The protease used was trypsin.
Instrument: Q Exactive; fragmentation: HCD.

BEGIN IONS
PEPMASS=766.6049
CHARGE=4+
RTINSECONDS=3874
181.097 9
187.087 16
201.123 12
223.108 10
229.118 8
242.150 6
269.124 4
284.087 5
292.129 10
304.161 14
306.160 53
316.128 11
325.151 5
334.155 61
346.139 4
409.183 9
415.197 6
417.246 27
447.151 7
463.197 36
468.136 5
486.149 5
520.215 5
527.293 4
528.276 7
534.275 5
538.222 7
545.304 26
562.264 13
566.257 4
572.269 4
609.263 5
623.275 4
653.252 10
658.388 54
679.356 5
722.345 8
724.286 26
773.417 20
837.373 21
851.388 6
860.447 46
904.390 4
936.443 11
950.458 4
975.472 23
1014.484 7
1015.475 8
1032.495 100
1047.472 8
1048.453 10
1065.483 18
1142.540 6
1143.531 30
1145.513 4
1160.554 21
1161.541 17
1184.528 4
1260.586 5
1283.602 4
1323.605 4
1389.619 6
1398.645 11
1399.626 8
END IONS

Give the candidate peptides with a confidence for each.
FWEVIADEHGVDPTGSYQGDSDLQLER (confidence 0.99)

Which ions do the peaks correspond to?
internal-EV-CO = 201.123; internal-EV = 229.118; internal-LQ = 242.150; internal-YQ = 292.129; y2 = 304.161; a2 = 306.160; internal-WE = 316.128; b2 = 334.155; internal-HGVD = 409.183; internal-WEV = 415.197; y3 = 417.246; b3 = 463.197; y4-H2O = 527.293; y4-NH3 = 528.276; a4 = 534.275; y4 = 545.304; b4 = 562.264; y10-NH3 2+ = 572.269; y5 = 658.388; y6 = 773.417; y7 = 860.447; y8 = 975.472; y9-H2O = 1014.484; y9-NH3 = 1015.475; y9 = 1032.495; y10-H2O = 1142.540; y10-NH3 = 1143.531; y10 = 1160.554; b10 = 1184.528; b11 = 1283.602; y11 = 1323.605

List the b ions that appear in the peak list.
b2, b3, b4, b10 and b11.

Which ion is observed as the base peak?
Peak m/z 1032.495 -> y9: the last 9 residues (GDSDLQLER), charge 1+.

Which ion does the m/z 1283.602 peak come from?
m/z 1283.602, ion b11, the first 11 residues (FWEVIADEHGV), charge 1+.

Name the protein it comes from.
Tubulin beta chain (LMXM_32_0794, E9B3R4), residues 70 to 96; the same sequence is also encoded elsewhere (other genes: 1).